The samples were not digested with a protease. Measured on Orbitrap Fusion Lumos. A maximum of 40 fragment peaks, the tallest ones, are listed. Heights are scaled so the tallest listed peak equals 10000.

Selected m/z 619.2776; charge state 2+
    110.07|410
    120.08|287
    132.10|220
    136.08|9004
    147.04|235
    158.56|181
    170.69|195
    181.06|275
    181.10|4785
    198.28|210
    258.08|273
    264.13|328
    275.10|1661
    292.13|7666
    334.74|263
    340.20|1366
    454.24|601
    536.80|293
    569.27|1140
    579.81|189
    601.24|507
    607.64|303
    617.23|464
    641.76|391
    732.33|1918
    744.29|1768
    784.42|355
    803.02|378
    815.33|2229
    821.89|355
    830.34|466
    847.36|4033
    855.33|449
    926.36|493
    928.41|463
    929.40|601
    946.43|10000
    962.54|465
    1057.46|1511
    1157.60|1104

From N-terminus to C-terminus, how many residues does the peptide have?
The peptide is 10 residues long.

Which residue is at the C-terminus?
Leucine or isoleucine (L/I).

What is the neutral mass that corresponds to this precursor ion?
Computed: 1236.541 Da. Method: (m/z − 1.00728) × 2.

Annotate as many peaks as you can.
* 110.07 = imm(H)
* 132.10 = y1
* 136.08 = imm(Y)
* 264.13 = a2
* 275.10 = b2-NH3
* 292.13 = b2
* 340.20 = y3
* 454.24 = y4
* 569.27 = y5
* 732.33 = y6
* 830.34 = y7-NH3
* 847.36 = y7
* 928.41 = y8-H2O
* 929.40 = y8-NH3
* 946.43 = y8
* 1057.46 = y9-NH3

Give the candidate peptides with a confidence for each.
YQVDYDNHAL
Probability: 99%

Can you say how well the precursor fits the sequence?
The mass error is -0.4 ppm, as the calculated m/z is 619.2778.